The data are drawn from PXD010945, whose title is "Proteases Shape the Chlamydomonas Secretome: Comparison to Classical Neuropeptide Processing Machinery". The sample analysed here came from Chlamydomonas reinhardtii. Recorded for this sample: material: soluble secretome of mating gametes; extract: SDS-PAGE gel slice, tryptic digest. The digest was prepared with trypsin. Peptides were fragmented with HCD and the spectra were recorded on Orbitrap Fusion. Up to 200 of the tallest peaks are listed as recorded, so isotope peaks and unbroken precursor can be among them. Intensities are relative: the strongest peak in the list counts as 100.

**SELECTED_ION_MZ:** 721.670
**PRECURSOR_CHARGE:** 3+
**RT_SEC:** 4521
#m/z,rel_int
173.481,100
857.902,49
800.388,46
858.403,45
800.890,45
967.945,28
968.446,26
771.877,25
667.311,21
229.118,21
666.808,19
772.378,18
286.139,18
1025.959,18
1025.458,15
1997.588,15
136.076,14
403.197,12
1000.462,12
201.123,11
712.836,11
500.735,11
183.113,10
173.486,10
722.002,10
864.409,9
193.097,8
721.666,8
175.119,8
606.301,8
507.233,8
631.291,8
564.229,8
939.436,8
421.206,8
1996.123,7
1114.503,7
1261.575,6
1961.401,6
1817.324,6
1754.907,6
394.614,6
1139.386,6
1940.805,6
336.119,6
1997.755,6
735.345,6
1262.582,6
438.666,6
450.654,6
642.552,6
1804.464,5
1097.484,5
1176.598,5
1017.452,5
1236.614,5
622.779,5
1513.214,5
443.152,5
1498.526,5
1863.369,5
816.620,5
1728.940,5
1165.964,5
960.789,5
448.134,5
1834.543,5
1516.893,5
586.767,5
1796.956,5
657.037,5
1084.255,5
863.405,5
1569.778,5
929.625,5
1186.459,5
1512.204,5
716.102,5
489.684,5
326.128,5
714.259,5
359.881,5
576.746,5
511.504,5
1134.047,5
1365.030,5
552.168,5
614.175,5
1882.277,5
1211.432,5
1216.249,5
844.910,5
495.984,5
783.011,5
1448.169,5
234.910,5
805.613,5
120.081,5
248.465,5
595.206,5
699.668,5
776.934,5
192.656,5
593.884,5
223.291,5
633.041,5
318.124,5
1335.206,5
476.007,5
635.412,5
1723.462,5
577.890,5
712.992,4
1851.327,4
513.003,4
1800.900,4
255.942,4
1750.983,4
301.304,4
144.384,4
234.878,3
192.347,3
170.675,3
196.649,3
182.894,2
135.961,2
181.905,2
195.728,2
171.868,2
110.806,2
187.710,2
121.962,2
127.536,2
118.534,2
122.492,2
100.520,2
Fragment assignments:
857.902  y15 2+
800.388  y14 2+
858.403  y15 2+ isotope
800.890  y14 2+ isotope
967.945  y17 2+
968.446  y17 2+ isotope
771.877  y13 2+
667.311  y11 2+ isotope
229.118  b2
666.808  y11 2+
772.378  y13 2+ isotope
286.139  b3
1025.959  y18 2+ isotope
1025.458  y18 2+
136.076  Y immonium
1000.462  y8
201.123  a2
500.735  y8 2+
722.002  parent 3+ isotope
721.666  parent 3+
175.119  y1
606.301  y5
507.233  y4
631.291  y10 2+
564.229  b5
939.436  y16 2+
1114.503  y9
1261.575  y10
336.119  int(DGY)
735.345  y6
1262.582  y10 isotope
1097.484  y9-NH3
622.779  y10-NH3 2+
863.405  y7
120.081  F immonium
318.124  y2-NH3
Candidate sequences:
- LDGYDGPIAFNHQEVTAC(+57.02)R, confident, 99%
Formula: C93H139N27O31S | Bond coverage: 15 of 18 | Source protein: Nudix hydrolase domain-containing protein (CHLRE_08g381800v5, A0A2K3DI36) | Location: 145-163